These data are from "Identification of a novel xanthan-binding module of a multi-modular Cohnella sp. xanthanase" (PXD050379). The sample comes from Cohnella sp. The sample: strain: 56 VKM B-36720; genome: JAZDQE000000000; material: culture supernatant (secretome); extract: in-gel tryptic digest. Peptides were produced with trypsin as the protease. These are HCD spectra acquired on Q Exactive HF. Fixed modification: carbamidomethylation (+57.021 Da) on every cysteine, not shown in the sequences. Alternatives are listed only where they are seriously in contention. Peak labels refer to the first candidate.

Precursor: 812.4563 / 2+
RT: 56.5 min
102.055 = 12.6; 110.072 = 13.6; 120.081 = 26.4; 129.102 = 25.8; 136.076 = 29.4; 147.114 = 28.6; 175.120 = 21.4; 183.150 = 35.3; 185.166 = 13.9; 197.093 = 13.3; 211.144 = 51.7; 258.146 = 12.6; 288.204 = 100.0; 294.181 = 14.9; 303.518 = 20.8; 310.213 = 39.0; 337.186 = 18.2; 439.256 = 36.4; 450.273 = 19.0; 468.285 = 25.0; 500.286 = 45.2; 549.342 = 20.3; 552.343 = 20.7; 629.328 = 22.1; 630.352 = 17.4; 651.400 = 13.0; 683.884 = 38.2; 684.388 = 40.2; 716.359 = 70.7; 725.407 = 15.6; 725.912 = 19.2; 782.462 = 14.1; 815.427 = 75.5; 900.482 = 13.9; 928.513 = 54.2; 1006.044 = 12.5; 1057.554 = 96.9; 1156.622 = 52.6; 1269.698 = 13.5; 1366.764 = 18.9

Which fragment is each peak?
175.120 y1 +R | 288.204 y2 +I | 500.286 y4 +PD | 629.328 y5 +E | 716.359 y6 +S | 815.427 y7 +V | 928.513 y8 +I | 1057.554 y9 +E | 1156.622 y10 +V | 1269.698 y11 +L | 1366.764 y12 +P | 683.884 y12++ | 258.146 b3 +VGT | 468.285 b5 +PL | 725.407 y13-H2O++ | 337.186 b4-H2O | 450.273 b5-H2O | 549.342 b6-H2O | 129.102 a2 | 183.150 internal PL-CO | 211.144 internal PL | 310.213 internal PLV | 439.256 internal PLVE | 552.343 internal PLVEI | 102.055 imm E | 684.388 y12++ M+1 | 725.912 y13-H2O++ M+1

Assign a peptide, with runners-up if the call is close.
- VGTPLVEIVSEPDIR, 0.99

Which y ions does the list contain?
y1, y2, y4, y5, y6, y7, y8, y9, y10, y11 and y12.

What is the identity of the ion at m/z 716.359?
m/z 716.359 is labelled y6, which refers to the last 6 residues (SEPDIR), charge 1+.

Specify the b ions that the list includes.
b3 and b5.

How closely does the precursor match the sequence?
Theory gives m/z 812.4512; the error is then +6.2 ppm.